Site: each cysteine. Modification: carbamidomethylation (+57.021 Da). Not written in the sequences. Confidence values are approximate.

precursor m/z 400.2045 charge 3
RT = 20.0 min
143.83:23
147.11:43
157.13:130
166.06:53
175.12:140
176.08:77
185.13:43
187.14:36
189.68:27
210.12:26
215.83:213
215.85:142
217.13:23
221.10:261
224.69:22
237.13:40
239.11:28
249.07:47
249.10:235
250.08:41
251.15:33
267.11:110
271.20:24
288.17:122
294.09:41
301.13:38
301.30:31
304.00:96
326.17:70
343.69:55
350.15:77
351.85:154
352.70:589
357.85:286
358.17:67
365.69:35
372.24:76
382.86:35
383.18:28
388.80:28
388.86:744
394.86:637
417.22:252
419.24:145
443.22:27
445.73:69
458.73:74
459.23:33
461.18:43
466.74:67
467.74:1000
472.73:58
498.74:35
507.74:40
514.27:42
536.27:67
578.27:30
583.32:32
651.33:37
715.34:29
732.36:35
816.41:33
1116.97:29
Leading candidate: AIEAVHNAAM[Oxidation]R
Confidence: fairly confident, 90%
Not ruled out: none found
Chemical formula: C49H83N17O16S
Calculated monoisotopic mass: 1197.5924 Da
Error: -0.6 ppm
Cleavages seen: 5 of 10
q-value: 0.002
Protein: NCK interacting protein with SH3 domain (NCKIPSD, A0AAA9SB48)
Taxon: Bos taurus
Fragment annotation:
| m/z | ion |
|---|---|
| 157.13 | a(2)+ |
| 175.12 | y(1)+ |
| 185.13 | b(2)+ |
| 326.17 | y(6)-CH4SO++ |
| 358.17 | y(6)++ |
| 443.22 | y(8)++ |
| 498.74 | y(9)-H2O++ |
| 507.74 | y(9)++ |
| 578.27 | y(5)+ |
| 651.33 | y(6)-CH4SO+ |
| 715.34 | y(6)+ |

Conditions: Organism: Bos taurus. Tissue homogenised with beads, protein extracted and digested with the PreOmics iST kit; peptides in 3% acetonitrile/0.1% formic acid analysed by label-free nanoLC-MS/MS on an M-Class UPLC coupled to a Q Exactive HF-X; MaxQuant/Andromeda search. Experimental condition: material: hypothalamic arcuate nucleus. The proteins underwent trypsin digestion. Precursor fragmentation: HCD.